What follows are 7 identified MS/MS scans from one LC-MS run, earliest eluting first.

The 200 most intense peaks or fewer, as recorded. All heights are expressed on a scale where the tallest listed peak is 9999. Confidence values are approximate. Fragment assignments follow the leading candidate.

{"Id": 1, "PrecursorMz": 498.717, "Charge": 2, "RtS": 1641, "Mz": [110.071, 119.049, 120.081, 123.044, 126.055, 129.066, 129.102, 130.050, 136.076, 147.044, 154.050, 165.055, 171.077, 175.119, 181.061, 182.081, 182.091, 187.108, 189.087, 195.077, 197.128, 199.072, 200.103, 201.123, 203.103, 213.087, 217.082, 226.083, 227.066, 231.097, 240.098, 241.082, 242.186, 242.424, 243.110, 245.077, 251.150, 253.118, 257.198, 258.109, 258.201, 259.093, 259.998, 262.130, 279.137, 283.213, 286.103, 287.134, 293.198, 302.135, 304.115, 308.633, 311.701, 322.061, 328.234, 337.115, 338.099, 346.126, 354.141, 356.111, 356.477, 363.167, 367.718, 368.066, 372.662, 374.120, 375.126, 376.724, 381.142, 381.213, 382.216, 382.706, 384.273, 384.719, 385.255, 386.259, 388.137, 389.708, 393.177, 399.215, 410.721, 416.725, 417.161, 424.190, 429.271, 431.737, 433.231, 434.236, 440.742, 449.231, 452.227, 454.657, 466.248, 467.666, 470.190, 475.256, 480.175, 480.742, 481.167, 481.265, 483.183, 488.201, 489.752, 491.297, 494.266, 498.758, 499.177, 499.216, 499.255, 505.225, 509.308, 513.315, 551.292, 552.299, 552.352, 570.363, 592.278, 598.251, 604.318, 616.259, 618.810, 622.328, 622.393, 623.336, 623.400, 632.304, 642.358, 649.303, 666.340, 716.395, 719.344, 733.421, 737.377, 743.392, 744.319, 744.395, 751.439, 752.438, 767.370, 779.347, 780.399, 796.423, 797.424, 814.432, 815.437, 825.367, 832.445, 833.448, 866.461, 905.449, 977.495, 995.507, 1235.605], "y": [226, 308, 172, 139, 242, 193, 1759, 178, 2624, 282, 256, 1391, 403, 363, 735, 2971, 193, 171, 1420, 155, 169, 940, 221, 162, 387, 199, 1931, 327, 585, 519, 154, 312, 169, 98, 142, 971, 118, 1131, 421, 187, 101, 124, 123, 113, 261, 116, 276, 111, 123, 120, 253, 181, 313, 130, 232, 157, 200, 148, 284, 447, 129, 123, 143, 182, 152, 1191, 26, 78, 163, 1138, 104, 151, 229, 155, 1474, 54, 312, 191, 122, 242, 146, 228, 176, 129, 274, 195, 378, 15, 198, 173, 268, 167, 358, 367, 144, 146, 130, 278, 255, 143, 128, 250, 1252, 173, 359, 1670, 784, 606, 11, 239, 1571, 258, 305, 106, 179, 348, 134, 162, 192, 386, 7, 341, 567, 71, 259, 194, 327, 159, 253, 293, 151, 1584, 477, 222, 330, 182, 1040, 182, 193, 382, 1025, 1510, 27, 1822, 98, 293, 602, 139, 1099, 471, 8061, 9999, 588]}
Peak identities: 182.081: y1 +Y | 253.118: y2 +A | 231.097: b2 +TE | 302.135: b3 +A | 417.161: b4 +D | 488.201: b5 +A | 616.259: b6 +Q | 744.319: b7 +Q | 363.167: y3-18 | 213.087: b2-18 | 470.190: b5-18 | 598.251: b6-18 | 203.103: a2 | 136.076: imm Y
ID: TEADAQQAY 0.90
PTMs: none | Theoretical neutral mass: 995.4196 Da | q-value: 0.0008 | Organism: Homo sapiens | Neutral mass: 995.419 Da

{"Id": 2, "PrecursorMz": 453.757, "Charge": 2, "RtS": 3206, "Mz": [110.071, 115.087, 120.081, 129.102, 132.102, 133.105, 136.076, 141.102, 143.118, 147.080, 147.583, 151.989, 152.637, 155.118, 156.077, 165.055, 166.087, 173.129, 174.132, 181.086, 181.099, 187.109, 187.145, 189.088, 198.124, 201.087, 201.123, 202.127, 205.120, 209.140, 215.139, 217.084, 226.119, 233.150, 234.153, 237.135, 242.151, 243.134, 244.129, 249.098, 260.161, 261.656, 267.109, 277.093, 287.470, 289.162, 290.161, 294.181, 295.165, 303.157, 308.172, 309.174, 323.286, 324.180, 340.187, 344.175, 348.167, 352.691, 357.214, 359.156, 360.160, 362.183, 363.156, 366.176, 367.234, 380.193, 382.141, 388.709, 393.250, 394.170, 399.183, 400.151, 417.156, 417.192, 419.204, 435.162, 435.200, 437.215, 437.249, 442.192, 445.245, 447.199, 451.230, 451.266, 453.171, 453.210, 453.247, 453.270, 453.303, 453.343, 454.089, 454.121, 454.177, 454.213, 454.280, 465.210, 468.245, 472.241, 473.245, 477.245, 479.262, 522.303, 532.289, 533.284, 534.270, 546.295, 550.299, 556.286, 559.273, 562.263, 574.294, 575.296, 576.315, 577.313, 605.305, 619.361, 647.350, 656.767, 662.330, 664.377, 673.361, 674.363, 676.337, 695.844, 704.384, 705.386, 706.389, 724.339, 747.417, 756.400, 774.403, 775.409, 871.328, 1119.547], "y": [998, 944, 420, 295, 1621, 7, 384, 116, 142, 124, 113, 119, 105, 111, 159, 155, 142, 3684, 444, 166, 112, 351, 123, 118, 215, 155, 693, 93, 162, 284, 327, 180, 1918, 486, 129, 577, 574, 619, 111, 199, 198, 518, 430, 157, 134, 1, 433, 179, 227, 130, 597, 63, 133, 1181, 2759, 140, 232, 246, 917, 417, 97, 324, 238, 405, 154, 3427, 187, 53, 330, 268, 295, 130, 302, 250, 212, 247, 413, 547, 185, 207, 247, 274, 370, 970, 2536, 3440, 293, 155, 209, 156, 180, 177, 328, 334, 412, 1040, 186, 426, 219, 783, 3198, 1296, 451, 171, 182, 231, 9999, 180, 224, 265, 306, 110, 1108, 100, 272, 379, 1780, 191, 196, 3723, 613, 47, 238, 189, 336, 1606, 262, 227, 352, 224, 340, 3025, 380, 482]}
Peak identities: 132.102: y1 +L | 260.161: y2 +Q | 357.214: y3 +P | 664.377: y6 +HVA | 243.134: b2 +LE | 380.193: b3 +H | 479.262: b4 +V | 550.299: b5 +A | 647.350: b6 +P | 324.180: b6^2 | 775.409: b7 +Q | 242.151: y2-18 | 340.187: y3-17 | 362.183: b3-18 | 532.289: b5-18 | 215.139: a2 | 451.266: a4 | 522.303: a5 | 747.417: a7 | 445.245: parent-17^2 | 198.124: internal PQ-28 | 209.140: internal HV-28 | 226.119: internal PQ | 237.135: internal HV | 249.098: internal EH-18 | 267.109: internal EH | 308.172: internal HVA | 348.167: internal EHV-18 | 366.176: internal EHV | 437.215: internal EHVA | 110.071: imm H | 133.105: y1 iso1 | 309.174: internal HVA iso1
ID: LEHVAPQL 0.99
PTMs: none | Theoretical neutral mass: 905.4971 Da | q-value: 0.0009 | Organism: Homo sapiens | Neutral mass: 905.499 Da

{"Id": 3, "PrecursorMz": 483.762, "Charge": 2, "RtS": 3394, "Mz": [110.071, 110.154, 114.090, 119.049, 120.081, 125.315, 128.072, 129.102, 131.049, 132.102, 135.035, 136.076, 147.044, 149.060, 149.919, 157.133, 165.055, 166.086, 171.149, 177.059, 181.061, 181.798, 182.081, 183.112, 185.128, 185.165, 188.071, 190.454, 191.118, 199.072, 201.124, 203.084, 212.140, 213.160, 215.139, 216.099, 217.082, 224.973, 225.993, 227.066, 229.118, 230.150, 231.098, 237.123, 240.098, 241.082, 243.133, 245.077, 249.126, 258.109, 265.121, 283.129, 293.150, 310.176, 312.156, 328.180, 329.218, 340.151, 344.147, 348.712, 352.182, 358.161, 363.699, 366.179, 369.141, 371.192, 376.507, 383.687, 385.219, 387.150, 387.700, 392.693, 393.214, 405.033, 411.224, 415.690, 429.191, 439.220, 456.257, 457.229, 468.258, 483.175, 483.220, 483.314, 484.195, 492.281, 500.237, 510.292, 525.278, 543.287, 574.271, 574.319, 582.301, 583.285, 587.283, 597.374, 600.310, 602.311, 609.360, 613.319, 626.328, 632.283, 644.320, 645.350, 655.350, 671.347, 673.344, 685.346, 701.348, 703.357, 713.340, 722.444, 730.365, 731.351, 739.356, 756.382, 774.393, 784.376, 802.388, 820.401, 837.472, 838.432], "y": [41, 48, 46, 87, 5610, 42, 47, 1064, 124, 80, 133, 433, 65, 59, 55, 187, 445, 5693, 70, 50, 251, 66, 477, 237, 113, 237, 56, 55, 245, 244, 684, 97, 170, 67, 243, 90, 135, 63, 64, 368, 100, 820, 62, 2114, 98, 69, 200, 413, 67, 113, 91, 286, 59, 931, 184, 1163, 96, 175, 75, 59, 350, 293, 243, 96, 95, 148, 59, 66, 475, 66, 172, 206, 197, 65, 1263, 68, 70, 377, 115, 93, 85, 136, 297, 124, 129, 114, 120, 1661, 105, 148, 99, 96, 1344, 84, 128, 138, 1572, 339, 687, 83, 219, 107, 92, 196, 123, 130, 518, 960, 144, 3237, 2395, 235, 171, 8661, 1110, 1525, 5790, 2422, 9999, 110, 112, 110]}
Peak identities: 182.081: y1 +Y | 310.176: y2 +K | 411.224: y3 +T | 510.292: y4 +V | 609.360: y5 +V | 722.444: y6 +L | 837.472: y7 +D | 245.077: b2 +ED | 358.161: b3 +L | 457.229: b4 +V | 293.150: y2-17 | 393.214: y3-18 | 492.281: y4-18 | 227.066: b2-18 | 340.151: b3-18 | 439.220: b4-18 | 217.082: a2 | 136.076: imm Y
ID: EDLVVTKY 0.90
PTMs: none | Theoretical neutral mass: 965.5070 Da | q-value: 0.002 | Organism: Homo sapiens | Neutral mass: 965.509 Da
Apparently also in the isolation window: EVRTGGMAF, charge 2, m/z 484.24; its peaks: 166.086: y1 | 229.118: b2 | 237.123: y2 | 385.219: b3 | 543.287: b5 | 600.310: b6 | 731.351: b7 | 739.356: y7 | 802.388: b8

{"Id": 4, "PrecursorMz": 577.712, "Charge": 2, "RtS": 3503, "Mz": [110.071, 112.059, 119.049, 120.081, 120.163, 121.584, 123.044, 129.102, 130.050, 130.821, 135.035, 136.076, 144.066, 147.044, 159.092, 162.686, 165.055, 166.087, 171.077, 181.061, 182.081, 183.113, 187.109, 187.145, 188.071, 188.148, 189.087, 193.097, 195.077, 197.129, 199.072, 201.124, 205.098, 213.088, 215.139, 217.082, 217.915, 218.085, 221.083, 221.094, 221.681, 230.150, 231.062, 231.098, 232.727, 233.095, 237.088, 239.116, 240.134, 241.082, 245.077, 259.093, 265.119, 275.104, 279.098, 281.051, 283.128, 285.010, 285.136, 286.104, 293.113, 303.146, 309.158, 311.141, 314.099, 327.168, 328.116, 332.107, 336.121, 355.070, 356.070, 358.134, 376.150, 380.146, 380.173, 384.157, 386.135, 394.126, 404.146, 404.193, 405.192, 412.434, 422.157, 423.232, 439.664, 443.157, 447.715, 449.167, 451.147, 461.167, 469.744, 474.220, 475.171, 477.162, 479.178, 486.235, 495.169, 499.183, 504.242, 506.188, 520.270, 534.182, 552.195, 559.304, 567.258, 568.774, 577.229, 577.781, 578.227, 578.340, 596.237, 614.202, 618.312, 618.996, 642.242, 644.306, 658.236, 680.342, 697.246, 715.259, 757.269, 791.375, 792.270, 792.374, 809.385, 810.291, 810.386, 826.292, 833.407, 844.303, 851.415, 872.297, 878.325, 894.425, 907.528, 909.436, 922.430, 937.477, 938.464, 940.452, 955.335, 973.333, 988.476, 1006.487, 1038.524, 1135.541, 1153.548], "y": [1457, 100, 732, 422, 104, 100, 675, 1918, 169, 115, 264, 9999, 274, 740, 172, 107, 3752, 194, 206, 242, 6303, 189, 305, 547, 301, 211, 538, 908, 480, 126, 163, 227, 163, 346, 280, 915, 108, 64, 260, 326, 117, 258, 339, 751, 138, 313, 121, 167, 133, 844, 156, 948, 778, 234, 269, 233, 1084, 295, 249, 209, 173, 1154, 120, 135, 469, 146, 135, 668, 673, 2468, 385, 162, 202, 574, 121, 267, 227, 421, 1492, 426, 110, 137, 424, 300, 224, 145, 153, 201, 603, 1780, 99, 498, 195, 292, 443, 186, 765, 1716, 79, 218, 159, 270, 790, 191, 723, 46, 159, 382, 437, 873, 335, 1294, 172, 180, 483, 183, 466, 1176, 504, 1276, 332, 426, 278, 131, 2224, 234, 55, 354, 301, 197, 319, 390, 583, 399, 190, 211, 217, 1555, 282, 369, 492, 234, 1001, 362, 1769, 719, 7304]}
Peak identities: 182.081: y1 +Y | 283.128: y2 +T | 259.093: b2 +EE | 422.157: b3 +Y | 479.178: b4 +G | 642.242: b5 +Y | 757.269: b6 +D | 872.297: b7 +D | 265.119: y2-18 | 380.146: y3-18 | 495.169: y4-18 | 658.236: y5-18 | 715.259: y6-18 | 878.325: y7-18 | 241.082: b2-18 | 404.146: b3-18 | 461.167: b4-18 | 955.335: b8-18 | 231.098: a2 | 844.303: a7 | 314.099: internal DDT-18 | 332.107: internal DDT | 336.121: internal GYD | 384.157: internal YGY | 394.126: internal YDD | 451.147: internal GYDD | 499.183: internal YGYD | 136.076: imm Y
ID: EEYGYDDTY 0.99
PTMs: none | Theoretical neutral mass: 1153.4088 Da | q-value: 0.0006 | Organism: Homo sapiens | Neutral mass: 1153.409 Da
Apparently also in the isolation window: DTKEIYTHF, charge 2, m/z 577.28; its peaks: 166.087: y1 | 217.082: b2 | 303.146: y2 | 404.193: y3 | 474.220: b4 | 567.258: y4 | 680.342: y5 | 809.385: y6 | 851.415: b7 | 937.477: y7 | 988.476: b8 | 1038.524: y8

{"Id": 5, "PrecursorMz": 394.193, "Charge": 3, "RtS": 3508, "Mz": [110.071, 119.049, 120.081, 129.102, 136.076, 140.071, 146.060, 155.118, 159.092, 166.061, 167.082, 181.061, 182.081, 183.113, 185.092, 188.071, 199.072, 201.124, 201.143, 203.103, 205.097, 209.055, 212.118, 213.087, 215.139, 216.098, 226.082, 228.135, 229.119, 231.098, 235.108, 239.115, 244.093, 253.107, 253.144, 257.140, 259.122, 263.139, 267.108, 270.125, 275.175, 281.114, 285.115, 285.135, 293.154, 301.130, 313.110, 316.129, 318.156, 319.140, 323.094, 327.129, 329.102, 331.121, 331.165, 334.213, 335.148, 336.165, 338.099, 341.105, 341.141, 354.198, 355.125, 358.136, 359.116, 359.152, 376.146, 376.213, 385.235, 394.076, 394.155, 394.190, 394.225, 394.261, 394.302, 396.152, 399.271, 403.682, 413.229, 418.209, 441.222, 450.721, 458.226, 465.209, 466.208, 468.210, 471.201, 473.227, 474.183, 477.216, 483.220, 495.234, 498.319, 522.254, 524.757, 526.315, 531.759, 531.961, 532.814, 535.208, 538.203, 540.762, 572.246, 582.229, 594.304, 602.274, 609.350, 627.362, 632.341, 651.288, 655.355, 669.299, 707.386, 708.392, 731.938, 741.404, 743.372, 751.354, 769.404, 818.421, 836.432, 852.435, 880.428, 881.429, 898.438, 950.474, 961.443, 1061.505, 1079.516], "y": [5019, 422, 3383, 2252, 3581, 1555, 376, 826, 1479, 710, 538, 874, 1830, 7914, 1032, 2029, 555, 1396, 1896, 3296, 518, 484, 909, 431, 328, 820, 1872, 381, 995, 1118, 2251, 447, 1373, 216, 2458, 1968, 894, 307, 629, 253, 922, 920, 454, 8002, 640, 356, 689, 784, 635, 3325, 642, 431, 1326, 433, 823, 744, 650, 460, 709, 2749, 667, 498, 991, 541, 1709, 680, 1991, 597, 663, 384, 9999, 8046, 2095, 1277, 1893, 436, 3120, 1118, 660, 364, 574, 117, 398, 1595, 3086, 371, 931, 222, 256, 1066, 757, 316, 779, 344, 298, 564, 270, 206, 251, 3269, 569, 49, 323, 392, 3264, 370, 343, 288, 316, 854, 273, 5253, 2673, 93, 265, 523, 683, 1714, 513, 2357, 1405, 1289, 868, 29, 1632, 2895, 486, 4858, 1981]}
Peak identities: 182.081: y1 +Y | 319.140: y2 +H | 466.208: y3 +F | 594.304: y4 +K | 707.386: y5 +L | 354.198: y5^2 | 836.432: y6 +E | 950.474: y7 +N | 1079.516: y8 +E | 231.098: b2 +TE | 474.183: b4 +NE | 301.130: y2-18 | 818.421: y6-18 | 1061.505: y8-18 | 213.087: b2-18 | 327.129: b3-18 | 203.103: a2 | 394.190: parent^3 | 413.229: internal KFH | 526.315: internal LKFH | 110.071: imm H | 120.081: imm F | 136.076: imm Y | 708.392: y5 iso1
ID: TENELKFHY 0.99
PTMs: none | Theoretical neutral mass: 1179.5560 Da | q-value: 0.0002 | Organism: Homo sapiens | Neutral mass: 1179.557 Da

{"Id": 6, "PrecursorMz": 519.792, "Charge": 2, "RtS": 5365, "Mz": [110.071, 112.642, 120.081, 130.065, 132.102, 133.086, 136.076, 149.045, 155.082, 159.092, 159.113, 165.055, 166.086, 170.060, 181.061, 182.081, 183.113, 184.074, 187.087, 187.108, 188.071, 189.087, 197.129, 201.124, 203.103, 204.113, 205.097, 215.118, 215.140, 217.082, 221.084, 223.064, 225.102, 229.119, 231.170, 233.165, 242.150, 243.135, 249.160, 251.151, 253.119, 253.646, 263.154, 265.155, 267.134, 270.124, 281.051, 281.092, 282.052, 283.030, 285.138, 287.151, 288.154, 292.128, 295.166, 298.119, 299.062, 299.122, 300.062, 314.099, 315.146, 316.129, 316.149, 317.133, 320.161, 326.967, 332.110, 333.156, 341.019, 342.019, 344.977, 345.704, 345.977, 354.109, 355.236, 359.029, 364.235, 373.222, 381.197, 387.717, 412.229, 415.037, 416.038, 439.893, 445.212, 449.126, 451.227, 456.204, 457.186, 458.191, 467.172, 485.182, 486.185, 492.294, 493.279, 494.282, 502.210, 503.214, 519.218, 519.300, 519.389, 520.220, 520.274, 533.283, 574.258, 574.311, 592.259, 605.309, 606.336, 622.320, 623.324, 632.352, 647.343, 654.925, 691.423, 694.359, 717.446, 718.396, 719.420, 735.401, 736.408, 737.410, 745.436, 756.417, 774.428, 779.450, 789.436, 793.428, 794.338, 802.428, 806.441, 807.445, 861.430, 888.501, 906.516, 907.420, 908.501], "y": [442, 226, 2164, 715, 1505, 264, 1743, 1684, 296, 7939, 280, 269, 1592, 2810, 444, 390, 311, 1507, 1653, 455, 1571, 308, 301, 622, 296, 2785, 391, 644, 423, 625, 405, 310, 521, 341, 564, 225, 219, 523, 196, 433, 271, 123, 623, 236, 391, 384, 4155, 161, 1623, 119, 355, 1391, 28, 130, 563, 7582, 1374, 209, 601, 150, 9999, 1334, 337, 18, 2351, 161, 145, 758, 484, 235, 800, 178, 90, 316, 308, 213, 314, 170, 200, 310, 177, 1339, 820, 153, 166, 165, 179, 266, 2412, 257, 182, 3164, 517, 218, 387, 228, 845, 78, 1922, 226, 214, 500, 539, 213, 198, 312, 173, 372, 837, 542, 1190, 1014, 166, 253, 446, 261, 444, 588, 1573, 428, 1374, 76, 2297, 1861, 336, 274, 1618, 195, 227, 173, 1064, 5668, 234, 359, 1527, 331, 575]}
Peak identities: 166.086: y1 +F | 320.161: y3 +PG | 251.151: b2 +HL | 364.235: b3 +I | 492.294: b4 +Q | 606.336: b5 +N | 719.420: b6 +I | 205.097: y2-18 | 691.423: a6 | 110.071: imm H | 120.081: imm F
ID: HLIQNIPGF 0.90
PTMs: none | Theoretical neutral mass: 1037.5658 Da | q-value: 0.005 | Organism: Homo sapiens | Neutral mass: 1037.569 Da
Apparently also in the isolation window: EIIHEIAVL, charge 2, m/z 518.81; its peaks: 132.102: y1 | 231.170: y2 | 243.135: b2 | 493.279: b4 | 622.320: b5 | 735.401: b6 | 806.441: b7

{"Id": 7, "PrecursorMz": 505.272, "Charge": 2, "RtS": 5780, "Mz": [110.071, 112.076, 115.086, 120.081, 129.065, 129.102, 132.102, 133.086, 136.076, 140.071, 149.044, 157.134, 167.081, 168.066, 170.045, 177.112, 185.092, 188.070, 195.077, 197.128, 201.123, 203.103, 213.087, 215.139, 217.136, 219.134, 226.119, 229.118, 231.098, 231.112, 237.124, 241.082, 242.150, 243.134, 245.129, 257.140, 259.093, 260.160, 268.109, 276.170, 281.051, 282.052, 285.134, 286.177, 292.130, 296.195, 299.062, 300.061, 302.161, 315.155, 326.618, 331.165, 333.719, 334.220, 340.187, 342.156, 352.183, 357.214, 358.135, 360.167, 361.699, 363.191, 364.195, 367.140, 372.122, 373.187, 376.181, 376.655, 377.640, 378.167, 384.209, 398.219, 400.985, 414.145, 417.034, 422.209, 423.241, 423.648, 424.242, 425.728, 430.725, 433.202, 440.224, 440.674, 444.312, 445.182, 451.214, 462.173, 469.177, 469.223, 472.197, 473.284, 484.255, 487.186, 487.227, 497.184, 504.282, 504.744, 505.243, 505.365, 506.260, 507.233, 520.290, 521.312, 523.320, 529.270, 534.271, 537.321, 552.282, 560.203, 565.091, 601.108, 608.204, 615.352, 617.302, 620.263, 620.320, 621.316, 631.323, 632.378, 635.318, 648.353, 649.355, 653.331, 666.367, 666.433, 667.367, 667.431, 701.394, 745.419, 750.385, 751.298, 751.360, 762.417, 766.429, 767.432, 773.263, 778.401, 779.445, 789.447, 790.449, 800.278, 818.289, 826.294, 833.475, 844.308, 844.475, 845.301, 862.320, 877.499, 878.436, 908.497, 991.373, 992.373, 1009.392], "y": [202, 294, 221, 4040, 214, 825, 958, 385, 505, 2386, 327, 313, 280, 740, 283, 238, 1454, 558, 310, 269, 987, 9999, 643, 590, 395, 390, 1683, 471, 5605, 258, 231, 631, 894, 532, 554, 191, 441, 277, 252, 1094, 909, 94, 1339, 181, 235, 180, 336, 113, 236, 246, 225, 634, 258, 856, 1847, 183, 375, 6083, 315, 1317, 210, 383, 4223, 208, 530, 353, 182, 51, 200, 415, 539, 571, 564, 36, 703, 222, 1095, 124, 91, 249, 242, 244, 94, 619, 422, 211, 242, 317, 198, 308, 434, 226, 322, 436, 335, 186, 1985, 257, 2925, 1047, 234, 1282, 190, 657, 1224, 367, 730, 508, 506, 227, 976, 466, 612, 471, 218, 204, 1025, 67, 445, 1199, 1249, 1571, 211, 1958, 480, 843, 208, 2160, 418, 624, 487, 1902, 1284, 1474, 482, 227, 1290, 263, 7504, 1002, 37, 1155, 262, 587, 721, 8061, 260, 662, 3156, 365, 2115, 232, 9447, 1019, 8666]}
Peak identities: 132.102: y1 +I | 260.160: y2 +Q | 357.214: y3 +P | 632.378: y5 +KF | 779.445: y6 +F | 908.497: y7 +E | 231.098: b2 +TE | 378.167: b3 +F | 653.331: b5 +KF | 750.385: b6 +P | 878.436: b7 +Q | 242.150: y2-18 | 243.134: y2-17 | 340.187: y3-17 | 615.352: y5-17 | 762.417: y6-17 | 213.087: b2-18 | 635.318: b5-18 | 203.103: a2 | 373.187: internal FPQ | 423.241: internal FKF | 520.290: internal FKFP | 552.282: internal EFKF | 120.081: imm F | 424.242: internal FKF iso1
ID: TEFKFPQI 0.99
PTMs: none | Theoretical neutral mass: 1008.5280 Da | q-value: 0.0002 | Neutral mass: 1008.529 Da

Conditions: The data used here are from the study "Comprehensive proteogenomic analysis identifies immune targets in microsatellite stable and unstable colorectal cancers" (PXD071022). Sample origin: Homo sapiens. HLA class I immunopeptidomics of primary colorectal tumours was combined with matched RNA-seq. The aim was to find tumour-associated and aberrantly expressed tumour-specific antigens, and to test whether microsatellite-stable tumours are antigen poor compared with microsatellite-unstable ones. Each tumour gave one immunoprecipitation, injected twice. Sample conditions: material: primary tumor tissue (large intestine); clinical group: colorectal adenocarcinoma; extract: HLA class I peptides (W6/32 immunoprecipitation). The workflow contained no protease digestion step. The mass spectrometer was Orbitrap Ascend.